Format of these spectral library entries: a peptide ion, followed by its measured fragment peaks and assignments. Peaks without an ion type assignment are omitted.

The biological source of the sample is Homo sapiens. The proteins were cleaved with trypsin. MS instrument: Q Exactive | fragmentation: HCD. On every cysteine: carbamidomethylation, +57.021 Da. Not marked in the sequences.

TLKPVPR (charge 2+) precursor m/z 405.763
112.087 <2> [immonium R-NH3] 158.092 <2> [y1-NH3] 175.119 <13> [y1]
187.144 <32> [a2] 197.128 <3> [b2-H2O] 215.138 <3> [b2]
234.650 <2> [y4++] 242.186 <4> [LK internal] 255.144 <10> [y2-NH3]
272.171 <7> [y2] 290.184 <6> [y5-NH3++] 294.181 <4> [PVP internal]
298.697 <10> [y5++] 325.222 <2> [b3-H2O] 371.240 <2> [y3]
450.282 <2> [y4-H2O] 451.262 <2> [y4-NH3] 468.292 <100> [y4]
596.386 <25> [y5]
Reliability: almost certain

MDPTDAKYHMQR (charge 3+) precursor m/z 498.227
104.053 <51> [immonium M] 110.071 <11> [immonium H] 136.075 <18> [immonium Y]
171.112 <25> [PT-CO internal] 175.119 <25> [y1] 181.097 <3> [PT-H2O internal]
185.092 <8> [DP-CO internal] 199.107 <13> [PT internal] 200.139 <11> [AK internal]
213.087 <4> [DP internal] 217.082 <8> [TD internal] 219.079 <33> [a2]
247.074 <34> [b2] 286.141 <12> [y4++] 288.117 <3> [TDA internal]
296.123 <12> [DPT-H2O internal] 303.177 <11> [y2] 314.134 <25> [DPT internal]
367.673 <7> [y5++] 385.171 <12> [PTDA internal] 416.204 <43> [y3-H2O]
429.160 <3> [DPTD internal] 431.720 <16> [y6++] 434.217 <35> [y3]
467.239 <51> [y7++] 513.266 <7> [PTDAK internal] 516.240 <4> [y8-NH3++]
524.752 <45> [y8++] 566.270 <12> [y9-H2O++] 571.275 <58> [y4]
575.275 <84> [y9++] 614.798 <9> [y10-H2O++] 615.291 <8> [y10-NH3++]
623.801 <72> [y10++] 676.327 <4> [PTDAKY internal] 681.315 <10> [y11++]
717.315 <4> [y5-NH3] 734.337 <100> [y5] 862.433 <29> [y6]
933.468 <25> [y7] 1048.495 <28> [y8] 1149.543 <18> [y9]
Reliability: almost certain

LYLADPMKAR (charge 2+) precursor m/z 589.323
112.087 <2> [immonium R-NH3] 136.076 <54> [immonium Y] 158.092 <2> [y1-NH3]
175.119 <9> [y1] 200.139 <2> [KA internal] 249.159 <73> [a2]
277.154 <53> [b2] 300.155 <5> [LAD internal] 301.676 <8> [y5++]
359.190 <2> [y6++] 390.238 <6> [b3] 394.707 <2> [y7++]
451.249 <16> [y8++] 463.218 <2> [YLAD internal] 505.292 <1> [y4]
532.780 <10> [y9++] 585.318 <2> [y5-NH3] 602.343 <100> [y5]
717.368 <15> [y6] 788.406 <39> [y7] 901.490 <41> [y8]
1064.554 <9> [y9]
Reliability: almost certain

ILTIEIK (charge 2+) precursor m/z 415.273
129.102 <18> [y1-H2O] 130.086 <7> [y1-NH3] 147.112 <20> [y1]
187.144 <23> [LT-CO internal] 197.128 <6> [LT-H2O internal] 199.180 <94> [a2]
215.139 <30> [LT internal] 227.175 <22> [b2] 242.185 <2> [y2-H2O]
243.134 <11> [IE internal] 260.196 <46> [y2] 310.212 <9> [b3-H2O]
326.169 <3> [TIE-H2O internal] 328.222 <2> [b3] 344.181 <50> [TIE internal]
371.228 <22> [y3-H2O] 389.238 <19> [y3] 457.264 <20> [LTIE internal]
502.321 <13> [y4] 542.349 <2> [a5] 552.337 <6> [b5-H2O]
570.347 <2> [b5] 585.357 <2> [y5-H2O] 603.369 <100> [y5]
698.442 <18> [y6-H2O] 716.452 <45> [y6]
Reliability: almost certain